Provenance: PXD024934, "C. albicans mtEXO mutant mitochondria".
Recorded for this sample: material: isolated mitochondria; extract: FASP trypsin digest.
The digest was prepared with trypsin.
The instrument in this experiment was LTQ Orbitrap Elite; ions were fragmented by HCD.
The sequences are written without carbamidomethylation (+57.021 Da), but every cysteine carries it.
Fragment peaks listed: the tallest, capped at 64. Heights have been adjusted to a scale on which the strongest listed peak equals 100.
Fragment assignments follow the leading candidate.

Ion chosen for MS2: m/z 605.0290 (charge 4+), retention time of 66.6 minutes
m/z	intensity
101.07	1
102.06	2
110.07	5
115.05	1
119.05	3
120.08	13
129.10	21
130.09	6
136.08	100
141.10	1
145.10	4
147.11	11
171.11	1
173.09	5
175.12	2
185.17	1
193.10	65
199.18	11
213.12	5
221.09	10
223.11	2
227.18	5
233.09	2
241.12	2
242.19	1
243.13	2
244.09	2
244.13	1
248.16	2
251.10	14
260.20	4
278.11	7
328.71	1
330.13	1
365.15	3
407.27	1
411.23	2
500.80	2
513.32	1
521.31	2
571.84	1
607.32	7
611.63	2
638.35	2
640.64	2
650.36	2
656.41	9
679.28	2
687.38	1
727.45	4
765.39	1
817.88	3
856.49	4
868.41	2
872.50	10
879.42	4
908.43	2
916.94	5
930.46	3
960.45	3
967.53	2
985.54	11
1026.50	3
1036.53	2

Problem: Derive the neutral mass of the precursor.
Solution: The value is 2416.087 Da, the product of (m/z − 1.00728) and 4.

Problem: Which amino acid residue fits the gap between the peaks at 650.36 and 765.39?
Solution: The spacing comes out at 115.03. That corresponds to aspartate (D), residue mass 115.03.

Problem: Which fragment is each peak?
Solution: 102.06 is immonium E, 110.07 is immonium H, 115.05 is int. GG, 120.08 is immonium F, 129.10 is y1-18, 130.09 is y1-17, 136.08 is immonium Y, 147.11 is y1, 193.10 is a2, 221.09 is b2, 223.11 is int. YS-28, 233.09 is int. YS-18, 242.19 is y2-18, 244.09 is int. EN, 244.13 is int. DK, 251.10 is int. YS, 260.20 is y2, 278.11 is b3, 365.15 is int. GGYS, 407.27 is y3, 521.31 is y4, 611.63 is y15^3, 640.64 is y16^3, 650.36 is y5, 679.28 is int. PTHNND, 765.39 is y6, 817.88 is y13^2, 868.41 is y14^2, 879.42 is y7, 908.43 is y15-17^2, 916.94 is y15^2, 960.45 is y16^2, 1026.50 is y8

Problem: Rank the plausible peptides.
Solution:
* GYGGYSPTHNNDKFNDENFIK	0.99

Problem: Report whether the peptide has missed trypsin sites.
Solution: After K13; 1 in total.

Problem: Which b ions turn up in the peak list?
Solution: b2 and b3.

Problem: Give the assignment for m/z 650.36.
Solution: You are looking at y5 at m/z 650.36, which corresponds to the last 5 residues (ENFIK), charge 1+.

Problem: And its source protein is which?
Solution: Peptidyl-prolyl cis-trans isomerase (CPR3, Q5ALM6), residues 95 to 115.